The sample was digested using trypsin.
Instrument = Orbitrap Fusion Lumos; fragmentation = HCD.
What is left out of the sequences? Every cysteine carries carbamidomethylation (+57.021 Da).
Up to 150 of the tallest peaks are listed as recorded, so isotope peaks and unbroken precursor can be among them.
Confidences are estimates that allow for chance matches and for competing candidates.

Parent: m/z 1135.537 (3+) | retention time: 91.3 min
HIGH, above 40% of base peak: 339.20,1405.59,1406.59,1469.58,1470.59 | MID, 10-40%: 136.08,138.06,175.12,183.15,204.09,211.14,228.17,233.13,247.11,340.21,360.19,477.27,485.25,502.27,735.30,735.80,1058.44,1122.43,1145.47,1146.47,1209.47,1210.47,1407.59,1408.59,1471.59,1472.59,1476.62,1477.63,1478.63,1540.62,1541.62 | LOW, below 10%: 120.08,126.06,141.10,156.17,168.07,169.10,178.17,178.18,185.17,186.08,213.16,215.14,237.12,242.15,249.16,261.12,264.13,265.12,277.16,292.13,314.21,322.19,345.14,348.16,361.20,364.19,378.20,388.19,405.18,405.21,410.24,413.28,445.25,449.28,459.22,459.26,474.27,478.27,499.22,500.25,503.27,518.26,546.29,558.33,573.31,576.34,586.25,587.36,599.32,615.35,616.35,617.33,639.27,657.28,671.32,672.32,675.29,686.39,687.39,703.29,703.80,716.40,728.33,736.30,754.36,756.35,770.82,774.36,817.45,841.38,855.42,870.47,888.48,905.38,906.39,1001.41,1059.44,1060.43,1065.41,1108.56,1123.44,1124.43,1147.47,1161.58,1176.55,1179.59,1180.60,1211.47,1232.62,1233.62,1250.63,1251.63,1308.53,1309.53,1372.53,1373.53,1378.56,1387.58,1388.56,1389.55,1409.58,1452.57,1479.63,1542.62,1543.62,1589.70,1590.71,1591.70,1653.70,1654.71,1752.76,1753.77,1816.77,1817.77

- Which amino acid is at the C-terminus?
  R, arginine.

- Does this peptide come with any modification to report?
  Yes: oxidation on M26.

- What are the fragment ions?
  175.12 (y1) | 322.19 (y2) | 485.25 (y3) | 671.32 (y5) | 905.38 (y7) | 1065.41 (y8) | 1122.43 (y9) | 1209.47 (y10) | 1372.53 (y11) | 1469.58 (y12) | 735.30 (y12++) | 1540.62 (y13) | 770.82 (y13++) | 1653.70 (y14) | 1816.77 (y15) | 265.12 (b2) | 378.20 (b3) | 477.27 (b4) | 576.34 (b5) | 1108.56 (b11) | 1179.59 (b12) | 1250.63 (b13) | 841.38 (y7-CH4SO) | 1058.44 (y9-CH4SO) | 1145.47 (y10-CH4SO) | 1308.53 (y11-CH4SO) | 1405.59 (y12-CH4SO) | 1452.57 (y12-NH3) | 703.29 (y12-CH4SO++) | 1476.62 (y13-CH4SO) | 1589.70 (y14-CH4SO) | 1752.76 (y15-CH4SO) | 247.11 (b2-H2O) | 360.19 (b3-H2O) | 459.26 (b4-H2O) | 558.33 (b5-H2O) | 716.40 (b7-H2O) | 817.45 (b8-H2O) | 888.48 (b9-H2O) | 1161.58 (b12-H2O) | 1232.62 (b13-H2O) | 237.12 (a2) | 449.28 (a4) | 314.21 (int. TIV) | 339.20 (int. PLQ) | 345.14 (int. ASDA) | 348.16 (int. PYS) | 405.18 (int. PYSG) | 405.21 (int. LQY) | 410.24 (int. APLQ) | 413.28 (int. TIVV) | 445.25 (int. YLAP) | 502.27 (int. PLQY) | 615.35 (int. PLQYL) | 686.39 (int. PLQYLA) | 120.08 (Imm-F) | 136.08 (Imm-Y) | 340.21 (int. PLQ isotope) | 361.20 (b3-H2O isotope) | 478.27 (b4 isotope) | 503.27 (int. PLQY isotope) | 616.35 (int. PLQYL isotope) | 672.32 (y5 isotope) | 687.39 (int. PLQYLA isotope) | 703.80 (y12-CH4SO++ isotope) | 735.80 (y12++ isotope) | 736.30 (y12++ 2nd isotope) | 906.39 (y7 isotope) | 1059.44 (y9-CH4SO isotope) | 1123.44 (y9 isotope) | 1146.47 (y10-CH4SO isotope) | 1147.47 (y10-CH4SO 2nd isotope) | 1180.60 (b12 isotope) | 1210.47 (y10 isotope) | 1211.47 (y10 2nd isotope) | 1233.62 (b13-H2O isotope) | 1251.63 (b13 isotope) | 1309.53 (y11-CH4SO isotope) | 1373.53 (y11 isotope) | 1406.59 (y12-CH4SO isotope) | 1407.59 (y12-CH4SO 2nd isotope) | 1408.59 (y12-CH4SO 3rd isotope) | 1470.59 (y12 isotope) | 1471.59 (y12 2nd isotope) | 1472.59 (y12 3rd isotope) | 1477.63 (y13-CH4SO isotope) | 1478.63 (y13-CH4SO 2nd isotope) | 1479.63 (y13-CH4SO 3rd isotope) | 1541.62 (y13 isotope) | 1542.62 (y13 2nd isotope) | 1543.62 (y13 3rd isotope) | 1590.71 (y14-CH4SO isotope) | 1591.70 (y14-CH4SO 2nd isotope) | 1654.71 (y14 isotope) | 1753.77 (y15-CH4SO isotope) | 1817.77 (y15 isotope)

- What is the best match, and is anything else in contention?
  YTIVVSATASDAAPLQYLAPYSGCSM(+15.99)GEYFR
Chance of being right: 99%
Close rivals: -

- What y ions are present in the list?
  y1, y2, y3, y5, y7, y8, y9, y10, y11, y12, y13, y14 and y15.